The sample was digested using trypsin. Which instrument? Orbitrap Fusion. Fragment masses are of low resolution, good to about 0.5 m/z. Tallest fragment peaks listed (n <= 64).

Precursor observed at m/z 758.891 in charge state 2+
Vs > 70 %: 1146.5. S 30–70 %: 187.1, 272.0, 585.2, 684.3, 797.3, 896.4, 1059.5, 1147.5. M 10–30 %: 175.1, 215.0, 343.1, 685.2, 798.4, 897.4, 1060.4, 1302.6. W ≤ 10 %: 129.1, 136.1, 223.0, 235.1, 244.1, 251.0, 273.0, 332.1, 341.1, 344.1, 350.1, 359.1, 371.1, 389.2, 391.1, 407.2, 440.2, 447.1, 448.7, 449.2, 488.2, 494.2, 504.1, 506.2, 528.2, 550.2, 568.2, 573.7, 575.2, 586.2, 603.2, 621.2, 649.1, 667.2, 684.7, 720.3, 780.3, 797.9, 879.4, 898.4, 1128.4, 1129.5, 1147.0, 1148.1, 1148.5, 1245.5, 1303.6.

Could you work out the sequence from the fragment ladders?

From precursor m/z 758.891 and charge 2+, the neutral mass comes to 1515.767 Da.

Beginning at water plus a proton (19.018), read the y ions from the C-terminus:
y1 175.1: +156.1 = R
y3 391.1: +216.0 = possibly D + T, or E + S
y4 528.2: +137.1 = H
y5 585.2: +57.0 = G
y6 684.3: +99.1 = V
y7 797.3: +113.0 = L/I
y8 896.4: +99.1 = V
y9 1059.5: +163.1 = Y
y10 1146.5: +87.0 = S
y11 1245.5: +99.0 = V
y12 1302.6: +57.1 = G
Spacing between the final y ion and MH+: 214.2 = possibly D + V, or L/I + T

Starting from a proton (1.007), the b series reads from the N-terminus:
b2 215.0: +214.0 = possibly D + V, or L/I + T
b3 272.0: +57.0 = G
b4 371.1: +99.1 = V
b6 621.2: +250.1 = possibly H + L/I, or S + Y
b7 720.3: +99.1 = V

That gives {214.0}GVSYVLVGH{216.0}R; these steps do not settle the rest. L stands for leucine or isoleucine, which have the same mass.

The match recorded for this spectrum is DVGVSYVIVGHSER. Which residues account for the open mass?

DV weighs 214.095, for the gap of 214.0.
SE weighs 216.075, for the gap of 216.0.
Peptide mass: 1515.768 Da (calculated).

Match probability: 0.99
Assignments: y(1) at 175.1, y(3) at 391.1, y(4) at 528.2, y(5) at 585.2, y(6) at 684.3, y(7) at 797.3, y(8) at 896.4, y(8)^2+ at 448.7, y(9) at 1059.5, y(10) at 1146.5, y(10)^2+ at 573.7, y(11) at 1245.5, y(12) at 1302.6, b(2) at 215.0, b(3) at 272.0, b(4) at 371.1, b(6) at 621.2, b(7) at 720.3, y(5)-17 at 568.2, y(6)-17 at 667.2, y(7)-17 at 780.3, y(8)-17 at 879.4, y(10)-18 at 1128.4, y(10)-17 at 1129.5, b(5)-18 at 440.2, b(6)-18 at 603.2, a(2) at 187.1, a(3) at 244.1, a(4) at 343.1, immonium Y at 136.1, y(5) M+1 at 586.2, y(8) M+1 at 897.4, y(9) M+1 at 1060.4, y(12) M+1 at 1303.6